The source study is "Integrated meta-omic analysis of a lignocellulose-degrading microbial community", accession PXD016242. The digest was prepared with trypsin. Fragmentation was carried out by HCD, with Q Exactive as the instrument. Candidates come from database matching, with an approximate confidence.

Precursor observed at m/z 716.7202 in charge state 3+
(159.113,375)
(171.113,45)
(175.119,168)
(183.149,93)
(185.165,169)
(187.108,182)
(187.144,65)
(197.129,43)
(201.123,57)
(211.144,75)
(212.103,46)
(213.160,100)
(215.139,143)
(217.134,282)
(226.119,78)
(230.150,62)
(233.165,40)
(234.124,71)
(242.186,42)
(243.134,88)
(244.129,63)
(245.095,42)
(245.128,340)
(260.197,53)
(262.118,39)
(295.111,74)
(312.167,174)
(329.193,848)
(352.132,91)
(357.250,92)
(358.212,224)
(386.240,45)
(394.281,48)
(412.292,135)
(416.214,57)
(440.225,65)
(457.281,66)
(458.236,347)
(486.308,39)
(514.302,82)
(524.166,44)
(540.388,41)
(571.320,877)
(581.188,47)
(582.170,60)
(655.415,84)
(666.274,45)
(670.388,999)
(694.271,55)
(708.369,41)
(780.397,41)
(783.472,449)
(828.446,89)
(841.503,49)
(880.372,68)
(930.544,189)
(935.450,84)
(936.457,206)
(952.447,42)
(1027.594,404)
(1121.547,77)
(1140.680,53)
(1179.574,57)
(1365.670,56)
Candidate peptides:
* SVC[Trioxidation]EDKGIKLPFIVIEPGR - fairly confident
Error: +4.2 ppm | Intensity explained: 80% | Cleavages seen: 13 of 18 | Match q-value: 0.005 | Species: Acetivibrio thermocellus | Order not fixed by the main ion series: S1-V2, C3-E4, K6-I8, P17-G18
Annotated peaks:
- 175.12: y1
- 329.19: y3
- 458.24: y4
- 571.32: y5
- 670.39: y6
- 783.47: y7
- 930.54: y8
- 1027.59: y9
- 514.30: y9++
- 1140.68: y10
- 841.50: y15++
- 187.11: b2
- 582.17: b5
- 880.37: b8
- 1121.55: b10
- 1365.67: b12
- 312.17: y3-NH3
- 440.23: y4-H2O
- 159.11: a2
- 171.11: int GI
- 183.15: int LP-CO
- 185.17: int IV-CO
- 211.14: int LP
- 213.16: int IV
- 215.14: int IE-CO
- 217.13: int PF-CO
- 242.19: int IK
- 243.13: int IE
- 244.13: int DK
- 245.13: int PF
- 358.21: int LPF
- 412.29: int GIKL
- 457.28: int PFIV
- 486.31: int KLPF
- 524.17: int C[Trioxidation]EDK